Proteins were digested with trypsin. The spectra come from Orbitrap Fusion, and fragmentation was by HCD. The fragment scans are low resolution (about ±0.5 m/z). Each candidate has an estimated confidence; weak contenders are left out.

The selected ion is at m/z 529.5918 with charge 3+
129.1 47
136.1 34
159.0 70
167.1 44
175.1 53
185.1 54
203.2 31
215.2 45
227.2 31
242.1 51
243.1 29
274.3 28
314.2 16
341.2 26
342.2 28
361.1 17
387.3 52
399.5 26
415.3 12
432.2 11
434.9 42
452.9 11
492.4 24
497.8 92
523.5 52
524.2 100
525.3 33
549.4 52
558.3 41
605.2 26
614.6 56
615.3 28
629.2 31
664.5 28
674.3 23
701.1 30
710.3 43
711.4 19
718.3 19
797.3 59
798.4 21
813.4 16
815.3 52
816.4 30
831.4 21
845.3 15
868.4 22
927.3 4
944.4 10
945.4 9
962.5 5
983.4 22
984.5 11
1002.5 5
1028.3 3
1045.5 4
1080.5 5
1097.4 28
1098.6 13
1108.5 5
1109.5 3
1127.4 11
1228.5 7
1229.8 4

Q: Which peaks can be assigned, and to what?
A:
524.2	y4
159.0	imm W
797.3	y6
614.6	y10²⁺
175.1	y1
387.3	y3
549.4	y9²⁺
523.5	prec-H2O³⁺
710.3	y5
434.9	y7²⁺
525.3	y4 M+1
274.3	y2
664.5	y11²⁺
1097.4	y9
399.5	y6²⁺
492.4	y8²⁺
983.4	y8
868.4	y7
798.4	y6 M+1
711.4	y5 M+1
1098.6	y9 M+1
984.5	y8 M+1
1228.5	y10
1080.5	y9-NH3
1045.5	b9-H2O

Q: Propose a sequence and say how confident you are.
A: QMVMNDASWHLVR [very high, 99%]

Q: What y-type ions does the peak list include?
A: y1, y2, y3, y4, y5, y6, y7, y8, y9, y10 and y11.